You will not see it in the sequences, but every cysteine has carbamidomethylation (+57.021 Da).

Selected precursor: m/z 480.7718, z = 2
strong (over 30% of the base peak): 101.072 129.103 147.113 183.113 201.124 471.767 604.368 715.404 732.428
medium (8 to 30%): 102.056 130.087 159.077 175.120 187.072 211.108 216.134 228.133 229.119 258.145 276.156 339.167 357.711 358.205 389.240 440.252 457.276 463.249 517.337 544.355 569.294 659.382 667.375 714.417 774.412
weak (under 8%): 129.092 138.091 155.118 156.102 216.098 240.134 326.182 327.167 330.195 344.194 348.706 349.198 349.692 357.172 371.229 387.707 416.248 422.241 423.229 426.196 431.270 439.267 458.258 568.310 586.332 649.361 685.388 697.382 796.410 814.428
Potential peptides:
1. EVQSKIEK: confident, 99%
Bonds covered: 7 of 7
Protein match: Transgelin (TAGLN, Q01995)
Residues: 13-20
Protein's organism: Homo sapiens
Precursor neutral mass: 959.529 Da
What each peak is: 101.07 -> Imm-Q | 102.06 -> a1 | 129.10 -> y1-H2O | 130.09 -> y1-NH3 | 147.11 -> y1 | 201.12 -> a2 | 211.11 -> b2-H2O | 216.10 -> int. QS | 216.13 -> int. SK | 228.13 -> int. VQ | 229.12 -> b2 | 258.15 -> y2-H2O | 276.16 -> y2 | 326.18 -> int. QSK-H2O | 339.17 -> b3-H2O | 344.19 -> int. QSK | 357.71 -> y6-H2O++ | 358.21 -> y6-NH3++ | 371.23 -> y3-H2O | 389.24 -> y3 | 416.25 -> y7++ | 426.20 -> b4-H2O | 457.28 -> int. QSKI | 471.77 -> p-H2O++ | 517.34 -> y4 | 604.37 -> y5 | 667.38 -> b6-H2O | 685.39 -> b6 | 714.42 -> y6-H2O | 715.40 -> y6-NH3 | 732.43 -> y6 | 814.43 -> b7

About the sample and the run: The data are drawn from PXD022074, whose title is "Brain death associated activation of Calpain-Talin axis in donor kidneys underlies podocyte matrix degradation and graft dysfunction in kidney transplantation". Material from Homo sapiens was analysed. The sample: run type: fraction series; material: kidney cortex biopsy, pooled; fraction: gel slice 20. Proteolysis was carried out with trypsin. The experiment used Q Exactive HF as its mass spectrometer.